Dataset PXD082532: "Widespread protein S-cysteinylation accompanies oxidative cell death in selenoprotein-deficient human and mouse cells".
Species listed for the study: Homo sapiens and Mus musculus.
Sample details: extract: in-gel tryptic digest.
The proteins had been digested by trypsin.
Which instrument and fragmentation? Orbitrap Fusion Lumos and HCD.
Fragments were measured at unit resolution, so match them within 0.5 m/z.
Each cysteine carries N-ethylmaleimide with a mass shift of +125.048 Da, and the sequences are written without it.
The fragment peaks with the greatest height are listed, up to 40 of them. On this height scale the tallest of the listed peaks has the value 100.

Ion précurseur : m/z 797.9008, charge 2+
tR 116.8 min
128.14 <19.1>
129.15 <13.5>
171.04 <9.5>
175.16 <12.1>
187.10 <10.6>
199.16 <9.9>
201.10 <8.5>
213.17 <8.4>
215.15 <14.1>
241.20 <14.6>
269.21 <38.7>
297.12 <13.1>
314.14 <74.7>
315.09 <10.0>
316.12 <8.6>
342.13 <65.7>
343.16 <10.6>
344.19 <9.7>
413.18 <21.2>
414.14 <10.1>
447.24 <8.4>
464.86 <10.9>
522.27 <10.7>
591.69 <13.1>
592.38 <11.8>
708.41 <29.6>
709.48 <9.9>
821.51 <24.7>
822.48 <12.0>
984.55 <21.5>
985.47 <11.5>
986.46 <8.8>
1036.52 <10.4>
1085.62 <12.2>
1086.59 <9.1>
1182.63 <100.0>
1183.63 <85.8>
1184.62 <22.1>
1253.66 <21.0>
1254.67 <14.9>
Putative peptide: CLAPTYLGEFSLR, 0.99
Elemental formula: C73H111N17O21S; Calculated mass: 1593.7861 Da; Bond coverage: 8 of 12; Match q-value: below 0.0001; Order not shown by the fragments: C1-L2, G8-E9, F10-L12
Identified fragments:
* 175.16 = y1 +R
* 522.27 = y4 +FSL
* 708.41 = y6 +GE
* 821.51 = y7 +L
* 984.55 = y8 +Y
* 1085.62 = y9 +T
* 1182.63 = y10 +P
* 1253.66 = y11 +A
* 342.13 = b2 +CL
* 413.18 = b3 +A
* 201.10 = a1
* 314.14 = a2
* 709.48 = y6 iso1
* 822.48 = y7 iso1
* 985.47 = y8 iso1
* 1086.59 = y9 iso1
* 1183.63 = y10 iso1
* 1254.67 = y11 iso1